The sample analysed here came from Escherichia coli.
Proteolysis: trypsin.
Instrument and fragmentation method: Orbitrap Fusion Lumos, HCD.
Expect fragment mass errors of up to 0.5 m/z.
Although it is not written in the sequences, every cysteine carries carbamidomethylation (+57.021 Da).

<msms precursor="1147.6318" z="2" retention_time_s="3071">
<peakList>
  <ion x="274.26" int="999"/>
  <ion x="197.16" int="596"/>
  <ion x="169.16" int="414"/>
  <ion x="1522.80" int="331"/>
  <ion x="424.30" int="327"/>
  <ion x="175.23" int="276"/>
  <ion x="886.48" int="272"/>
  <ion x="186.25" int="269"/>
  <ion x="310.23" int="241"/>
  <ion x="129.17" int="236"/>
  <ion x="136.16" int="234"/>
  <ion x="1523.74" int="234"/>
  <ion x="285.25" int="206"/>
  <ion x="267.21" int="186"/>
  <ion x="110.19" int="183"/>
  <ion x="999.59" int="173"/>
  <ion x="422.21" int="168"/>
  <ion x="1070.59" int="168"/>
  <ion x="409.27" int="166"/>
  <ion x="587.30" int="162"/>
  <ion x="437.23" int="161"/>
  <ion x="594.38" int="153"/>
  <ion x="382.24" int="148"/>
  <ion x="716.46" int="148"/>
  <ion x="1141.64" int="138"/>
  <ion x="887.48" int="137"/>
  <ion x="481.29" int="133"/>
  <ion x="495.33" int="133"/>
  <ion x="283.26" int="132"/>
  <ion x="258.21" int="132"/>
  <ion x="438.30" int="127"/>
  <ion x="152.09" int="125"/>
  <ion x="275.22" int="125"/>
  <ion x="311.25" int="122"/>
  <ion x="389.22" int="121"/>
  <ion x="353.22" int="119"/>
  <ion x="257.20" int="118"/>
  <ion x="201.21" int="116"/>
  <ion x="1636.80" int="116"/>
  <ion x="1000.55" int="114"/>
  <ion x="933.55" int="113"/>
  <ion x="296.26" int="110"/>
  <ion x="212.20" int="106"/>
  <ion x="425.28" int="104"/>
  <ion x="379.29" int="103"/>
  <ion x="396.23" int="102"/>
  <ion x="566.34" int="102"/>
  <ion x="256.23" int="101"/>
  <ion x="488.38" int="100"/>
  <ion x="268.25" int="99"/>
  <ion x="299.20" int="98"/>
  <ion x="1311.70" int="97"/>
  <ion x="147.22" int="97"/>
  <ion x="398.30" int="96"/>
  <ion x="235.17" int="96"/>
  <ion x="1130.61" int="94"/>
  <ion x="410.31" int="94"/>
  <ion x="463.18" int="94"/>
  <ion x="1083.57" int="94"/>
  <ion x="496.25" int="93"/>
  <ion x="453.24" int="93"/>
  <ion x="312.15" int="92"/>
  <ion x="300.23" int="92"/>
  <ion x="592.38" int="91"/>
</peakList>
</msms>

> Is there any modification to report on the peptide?
Yes. Present: oxidation on M11.

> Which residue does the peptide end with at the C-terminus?
Arginine (R).

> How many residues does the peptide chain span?
22 amino acid residues.

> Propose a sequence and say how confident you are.
GKVPVINPNSM[Oxidation]AALGIEVVDVR [99%]

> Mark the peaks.
175.23 y1 | 274.26 y2 | 389.22 y3 | 488.38 y4 | 587.30 y5 | 716.46 y6 | 886.48 y8 | 999.59 y9 | 1070.59 y10 | 1141.64 y11 | 186.25 b2 | 285.25 b3 | 382.24 b4 | 481.29 b5 | 594.38 b6 | 256.23 y2-H2O | 169.16 b2-NH3 | 267.21 b3-H2O | 453.24 a5 | 566.34 a6 | 257.20 a3 or y2-NH3 | 887.48 y8+i | 1000.55 y9+i